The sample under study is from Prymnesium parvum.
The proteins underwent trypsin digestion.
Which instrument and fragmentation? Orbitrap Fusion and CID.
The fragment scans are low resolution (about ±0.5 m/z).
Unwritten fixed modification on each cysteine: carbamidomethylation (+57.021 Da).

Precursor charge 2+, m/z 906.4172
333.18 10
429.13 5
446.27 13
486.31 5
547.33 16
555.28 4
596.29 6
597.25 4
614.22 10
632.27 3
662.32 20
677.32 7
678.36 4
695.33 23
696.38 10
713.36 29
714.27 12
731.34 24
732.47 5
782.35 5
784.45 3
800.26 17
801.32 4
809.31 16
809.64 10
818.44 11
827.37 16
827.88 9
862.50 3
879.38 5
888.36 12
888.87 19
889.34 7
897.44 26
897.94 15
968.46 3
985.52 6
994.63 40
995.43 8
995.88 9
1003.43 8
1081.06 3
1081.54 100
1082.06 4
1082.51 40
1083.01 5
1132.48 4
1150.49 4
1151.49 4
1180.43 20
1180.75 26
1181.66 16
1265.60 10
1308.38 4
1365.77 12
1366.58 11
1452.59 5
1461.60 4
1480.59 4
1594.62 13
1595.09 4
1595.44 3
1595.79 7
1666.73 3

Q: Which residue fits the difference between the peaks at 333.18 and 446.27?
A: gap=113.09; residue=leucine or isoleucine (L/I); residue mass=113.08

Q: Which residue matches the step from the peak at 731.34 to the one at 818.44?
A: Delta = 87.10; match: serine (S) (residue mass 87.03).

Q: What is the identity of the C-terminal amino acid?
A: Lysine, written K.

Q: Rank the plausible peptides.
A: GTSGGSGQVSGQFDTLDAK
Posterior probability: 99%

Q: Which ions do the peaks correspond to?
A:
m/z 333.18: y3
m/z 446.27: y4
m/z 486.31: b7-H2O
m/z 547.33: y5
m/z 614.22: b8-H2O
m/z 632.27: b8
m/z 662.32: y6
m/z 713.36: b9-H2O
m/z 731.34: b9
m/z 732.47: b9 M+1
m/z 800.26: b10-H2O
m/z 809.31: y7
m/z 818.44: b10
m/z 827.37: y17^2+
m/z 897.44: p-H2O^2+
m/z 985.52: b12-H2O
m/z 994.63: y9
m/z 995.43: y9 M+1
m/z 1003.43: b12
m/z 1081.54: y10
m/z 1132.48: b13-H2O
m/z 1150.49: b13
m/z 1180.75: y11
m/z 1181.66: y11 M+1
m/z 1265.60: b14
m/z 1365.77: y13
m/z 1452.59: y14
m/z 1461.60: b16-H2O
m/z 1594.62: b17